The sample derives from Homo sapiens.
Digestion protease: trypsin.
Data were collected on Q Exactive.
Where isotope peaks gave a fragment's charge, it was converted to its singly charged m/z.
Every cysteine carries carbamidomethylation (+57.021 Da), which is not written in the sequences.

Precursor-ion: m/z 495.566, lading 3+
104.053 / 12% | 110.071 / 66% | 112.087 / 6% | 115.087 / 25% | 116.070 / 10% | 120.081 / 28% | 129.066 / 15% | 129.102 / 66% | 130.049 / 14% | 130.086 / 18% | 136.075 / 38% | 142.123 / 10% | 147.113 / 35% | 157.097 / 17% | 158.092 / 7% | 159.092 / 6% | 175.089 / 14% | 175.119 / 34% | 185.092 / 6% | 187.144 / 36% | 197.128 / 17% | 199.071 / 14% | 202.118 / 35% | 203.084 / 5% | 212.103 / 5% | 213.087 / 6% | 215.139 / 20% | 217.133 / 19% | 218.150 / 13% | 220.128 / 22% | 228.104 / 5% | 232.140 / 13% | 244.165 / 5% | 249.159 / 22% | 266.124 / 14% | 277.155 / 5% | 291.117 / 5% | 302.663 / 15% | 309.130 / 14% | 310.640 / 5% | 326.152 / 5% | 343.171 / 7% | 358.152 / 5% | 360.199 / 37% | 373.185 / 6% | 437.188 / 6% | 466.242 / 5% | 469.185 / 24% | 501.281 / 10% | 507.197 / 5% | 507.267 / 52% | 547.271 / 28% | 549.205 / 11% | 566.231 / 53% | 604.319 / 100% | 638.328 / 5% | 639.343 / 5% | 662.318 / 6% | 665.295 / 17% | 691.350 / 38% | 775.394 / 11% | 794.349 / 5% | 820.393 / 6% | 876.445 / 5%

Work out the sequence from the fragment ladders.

In neutral form, the 3+ precursor at m/z 495.566 has a mass of 1483.676 Da.

Take water plus a proton (19.018) as the start and read the y series from the C-terminus:
y1 175.119: +156.101 = R
y2 232.140: +57.021 = G
y3 360.199: +128.059 = Q
y4 507.267: +147.068 = F
y5 604.319: +97.052 = P
y6 691.350: +87.031 = S
y7 820.393: +129.043 = E
Taking the last y ion from MH+ leaves 664.29 = a gap of unknown composition

b series from the N-terminal end, starting value H+ (1.007):
b? 309.130: +308.123 = a gap of unknown composition
b? 437.188: +128.058 = Q
b? 566.231: +129.043 = E
b? 665.295: +99.064 = V

From these steps alone: [gap 308.123]QEVESPFQGR.

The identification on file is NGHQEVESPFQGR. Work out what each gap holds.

NGH weighs 308.123, for the gap of 308.123.
Calculated mass 1483.680 Da; observed 1483.676 Da.

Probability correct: 99%
Annotated peaks: 110.071 Imm-H; 112.087 Imm-R-NH3; 120.081 Imm-F; 157.097 int SP-CO; 158.092 y1-NH3; 175.119 y1; 185.092 int SP; 232.140 y2; 266.124 int HQ; 291.117 b3-H2O; 302.663 y5(2+); 309.130 b3; 343.171 y3-NH3; 360.199 y3; 373.185 int PFQ; 437.188 b4; 507.267 y4; 549.205 b5-NH3; 566.231 b5; 604.319 y5; 665.295 b6; 691.350 y6; 820.393 y7